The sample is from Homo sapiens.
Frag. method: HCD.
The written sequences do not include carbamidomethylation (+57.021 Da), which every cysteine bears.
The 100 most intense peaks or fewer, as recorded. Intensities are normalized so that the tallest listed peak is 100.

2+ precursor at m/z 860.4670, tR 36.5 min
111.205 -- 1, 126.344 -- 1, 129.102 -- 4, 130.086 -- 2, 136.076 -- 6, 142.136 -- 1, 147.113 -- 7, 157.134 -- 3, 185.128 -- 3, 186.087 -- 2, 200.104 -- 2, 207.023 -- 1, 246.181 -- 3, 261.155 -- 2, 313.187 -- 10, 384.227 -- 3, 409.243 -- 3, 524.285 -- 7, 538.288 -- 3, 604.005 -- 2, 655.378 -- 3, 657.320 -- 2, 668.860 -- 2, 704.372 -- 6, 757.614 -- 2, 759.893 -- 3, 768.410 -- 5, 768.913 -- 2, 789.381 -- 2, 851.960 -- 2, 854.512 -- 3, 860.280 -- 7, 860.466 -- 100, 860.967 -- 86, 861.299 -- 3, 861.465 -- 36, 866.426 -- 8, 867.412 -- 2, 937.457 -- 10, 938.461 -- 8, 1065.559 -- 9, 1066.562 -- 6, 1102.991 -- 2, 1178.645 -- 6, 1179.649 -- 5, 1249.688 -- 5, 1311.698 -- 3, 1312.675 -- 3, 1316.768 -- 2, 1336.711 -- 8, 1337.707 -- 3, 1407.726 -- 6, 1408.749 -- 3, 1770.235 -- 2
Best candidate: (+42.01)-KKENLKAAQEEYVK
Reliability: 95%
Modifications: acetylation on the N-terminus
Chemical formula: C76H126N20O25
Theoretical neutral mass: 1718.9203 Da
Error: -0.5 ppm
Intensity explained: 76%
From protein: Fructose-bisphosphate aldolase A (ALDOA, P04075)
Residues: 317-330
Organism: Homo sapiens
Measured neutral mass: 1718.919 Da
Stretches of unproven order: K1-N4, A8-E10
Annotation: y1-H2O = 129.102; y1-NH3 = 130.086; immonium Y = 136.076; y1 = 147.113; AQ internal = 200.104; y2 = 246.181; y3 = 409.243; b4-H2O = 524.285; y4 = 538.288; b5 = 655.378; precursor-NH3²⁺ = 851.960; b7 = 854.512; precursor²⁺ = 860.466; precursor²⁺ isotope = 860.967; precursor²⁺ 2nd isotope = 861.465; y7 = 866.426; y8 = 937.457; y8 isotope = 938.461; y9 = 1065.559; y9 isotope = 1066.562; y10 = 1178.645; y10 isotope = 1179.649; b11 = 1311.698